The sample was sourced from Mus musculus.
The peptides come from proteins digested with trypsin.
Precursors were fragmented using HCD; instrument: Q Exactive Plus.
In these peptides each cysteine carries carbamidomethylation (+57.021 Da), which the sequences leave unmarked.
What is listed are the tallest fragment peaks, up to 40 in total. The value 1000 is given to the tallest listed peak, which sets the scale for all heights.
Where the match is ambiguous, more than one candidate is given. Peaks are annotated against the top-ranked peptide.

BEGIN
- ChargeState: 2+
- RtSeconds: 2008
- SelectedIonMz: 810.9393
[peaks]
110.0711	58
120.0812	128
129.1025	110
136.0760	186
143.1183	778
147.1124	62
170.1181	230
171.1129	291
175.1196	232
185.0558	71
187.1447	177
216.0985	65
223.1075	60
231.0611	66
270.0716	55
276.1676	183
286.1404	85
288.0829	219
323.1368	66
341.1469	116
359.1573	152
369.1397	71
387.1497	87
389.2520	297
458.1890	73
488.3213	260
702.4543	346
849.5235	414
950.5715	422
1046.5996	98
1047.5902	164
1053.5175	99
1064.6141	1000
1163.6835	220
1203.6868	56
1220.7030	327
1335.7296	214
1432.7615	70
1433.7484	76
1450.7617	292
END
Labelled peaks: 175.12: y1 +R, 276.17: y2 +T, 389.25: y3 +L, 488.32: y4 +V, 702.45: y5 +K(+86.04), 849.52: y6 +F, 950.57: y7 +T, 1064.61: y8 +N, 1163.68: y9 +V, 1220.70: y10 +G, 1335.73: y11 +D, 1450.76: y12 +D, 171.11: b2 +AV, 286.14: b3 +D, 458.19: b5 +DG, 1046.60: y8-H2O, 1047.59: y8-NH3, 1203.69: y10-NH3, 1432.76: y12-H2O, 143.12: a2, 216.10: internal NT, 231.06: internal DD, 288.08: internal DDG, 387.15: internal VDDG, 120.08: Imm-F
What it could be:
- AVDDGVNTFK(+86.04)VLTR (confidence 0.90)
PTMs: hydroxyisobutyrylation on K10
Molecular formula: C71H117N19O24
Precursor mass error: +7.5 ppm
Bonds covered: 12 of 13